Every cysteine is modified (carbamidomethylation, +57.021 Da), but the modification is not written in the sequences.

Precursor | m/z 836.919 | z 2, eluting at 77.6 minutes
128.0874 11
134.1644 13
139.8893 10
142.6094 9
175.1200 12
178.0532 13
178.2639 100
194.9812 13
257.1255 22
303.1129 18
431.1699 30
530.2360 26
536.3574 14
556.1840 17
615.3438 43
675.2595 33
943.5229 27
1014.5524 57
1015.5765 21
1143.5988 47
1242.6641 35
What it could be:
1. (carb)-MQQVEASLQPETLR: 85%
Elemental formula: C69H117N21O25S; Monoisotopic mass: 1671.8250 Da; Bond coverage: 7 of 13; Order not shown by the fragments: M1-Q2, S7-Q9, P10-L13
Assigned peaks: y1 at 175.1200, QQ internal at 257.1255, b2 at 303.1129, b3 at 431.1699, b4 at 530.2360, y5 at 615.3438, y8 at 943.5229, y9 at 1014.5524, y10 at 1143.5988, y11 at 1242.6641

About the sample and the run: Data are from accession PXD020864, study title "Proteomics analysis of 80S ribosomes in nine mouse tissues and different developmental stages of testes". The sample under study is from Mus musculus. 80S monosomes isolated; proteins extracted in urea buffer, trypsin digested, desalted on tC18 Sep-Pak; nanoLC (Easy-nLC 1200, PepMap C18 trap and 25 cm analytical column) coupled to Orbitrap Fusion Lumos. Sample conditions: material: liver; time: adult; extract: 80S ribosome (monosome) proteins. The sample was digested using trypsin. Instrument = Orbitrap Fusion Lumos; fragmentation = HCD.